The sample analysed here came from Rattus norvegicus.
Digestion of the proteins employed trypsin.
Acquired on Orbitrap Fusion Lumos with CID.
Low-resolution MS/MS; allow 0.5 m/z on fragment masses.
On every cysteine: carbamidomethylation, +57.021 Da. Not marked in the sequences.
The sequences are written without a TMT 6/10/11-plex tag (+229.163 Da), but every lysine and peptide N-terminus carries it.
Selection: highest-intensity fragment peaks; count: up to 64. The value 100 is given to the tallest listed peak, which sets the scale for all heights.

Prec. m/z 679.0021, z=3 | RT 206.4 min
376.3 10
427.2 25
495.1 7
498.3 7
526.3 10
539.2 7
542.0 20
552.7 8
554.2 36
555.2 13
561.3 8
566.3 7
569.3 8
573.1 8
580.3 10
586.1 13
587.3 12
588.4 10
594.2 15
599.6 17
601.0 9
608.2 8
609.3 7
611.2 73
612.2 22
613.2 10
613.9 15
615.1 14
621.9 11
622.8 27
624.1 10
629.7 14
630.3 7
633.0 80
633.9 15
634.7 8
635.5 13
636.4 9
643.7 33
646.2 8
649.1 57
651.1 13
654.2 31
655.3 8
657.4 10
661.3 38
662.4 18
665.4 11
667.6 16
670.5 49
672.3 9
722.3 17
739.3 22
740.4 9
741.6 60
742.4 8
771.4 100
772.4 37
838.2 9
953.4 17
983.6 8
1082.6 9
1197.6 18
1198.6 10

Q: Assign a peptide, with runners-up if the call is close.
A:
1) VDIDVPDVDVQGPDWH, probability 99%

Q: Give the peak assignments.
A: b8++ (542.0) | y4 (554.2) | y4 iso1 (555.2) | b9++ (599.6) | y5 (611.2) | y5 iso1 (612.2) | y11++ (633.0) | b10++ (649.1) | b4 (672.3) | y6-NH3 (722.3) | y6 (739.3) | y6 iso1 (740.4) | b12++ (741.6) | b5 (771.4) | b5 iso1 (772.4) | y8 (953.4) | b7 (983.6) | b8 (1082.6) | b9 (1197.6) | b9 iso1 (1198.6)

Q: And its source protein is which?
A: AHNAK nucleoprotein (Ahnak, A0ABK0LFP9), residues 1387 to 1402; it is shared, with other genes numbering 1.

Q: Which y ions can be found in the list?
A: y4, y5, y6, y8 and y11.

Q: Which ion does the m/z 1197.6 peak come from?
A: m/z 1197.6: b9, the first 9 residues (VDIDVPDVD), charge 1+.